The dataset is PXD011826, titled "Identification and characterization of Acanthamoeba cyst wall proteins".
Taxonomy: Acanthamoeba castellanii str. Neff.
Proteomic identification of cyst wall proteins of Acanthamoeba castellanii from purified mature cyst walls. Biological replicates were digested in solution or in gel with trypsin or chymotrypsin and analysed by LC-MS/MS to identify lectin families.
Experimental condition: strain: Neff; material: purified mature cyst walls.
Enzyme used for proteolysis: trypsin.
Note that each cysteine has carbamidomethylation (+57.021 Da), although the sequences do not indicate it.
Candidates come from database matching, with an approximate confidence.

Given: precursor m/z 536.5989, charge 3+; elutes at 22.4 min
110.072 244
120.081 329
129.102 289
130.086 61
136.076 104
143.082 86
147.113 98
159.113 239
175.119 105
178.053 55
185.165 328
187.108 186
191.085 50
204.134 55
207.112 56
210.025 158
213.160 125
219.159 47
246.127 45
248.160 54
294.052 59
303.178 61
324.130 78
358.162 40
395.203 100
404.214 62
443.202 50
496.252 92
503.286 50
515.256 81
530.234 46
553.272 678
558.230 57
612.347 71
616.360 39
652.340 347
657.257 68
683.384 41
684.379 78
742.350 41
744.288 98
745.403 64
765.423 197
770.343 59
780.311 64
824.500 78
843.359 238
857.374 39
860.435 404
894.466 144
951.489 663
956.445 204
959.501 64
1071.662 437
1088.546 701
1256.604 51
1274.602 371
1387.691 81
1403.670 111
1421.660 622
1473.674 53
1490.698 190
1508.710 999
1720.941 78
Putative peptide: VSFGEHGEIVGTGYR
Estimated probability: 0.99
Modified residues: none | Calculated mass: 1606.7740 Da | Error: +0.6 ppm | Backbone bonds with an ion: 12 of 14 | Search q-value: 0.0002 | Source protein: Cell wall anchor domain containing protein (ACA1_090200, L8GUW8) | Protein positions: 165-179 | Species: Acanthamoeba castellanii | Neutral mass: 1606.775 Da | Residues the ladder does not order: G4-E5, G13-Y14
Labelled peaks:
- y14, 1508.71
- y10, 1088.55
- y5, 553.27
- y9, 951.49
- y12, 1274.60
- y6, 652.34
- Imm-F, 120.08
- IV-CO internal, 185.17
- Imm-H, 110.07
- a2, 159.11
- b8, 843.36
- b9, 956.45
- y7, 765.42
- y14-H2O, 1490.70
- b2, 187.11
- y8, 894.47
- IV internal, 213.16
- y13-H2O, 1403.67
- y1, 175.12
- Imm-Y, 136.08
- y3, 395.20
- y4, 496.25
- GEH internal, 324.13
- y12-H2O, 1256.60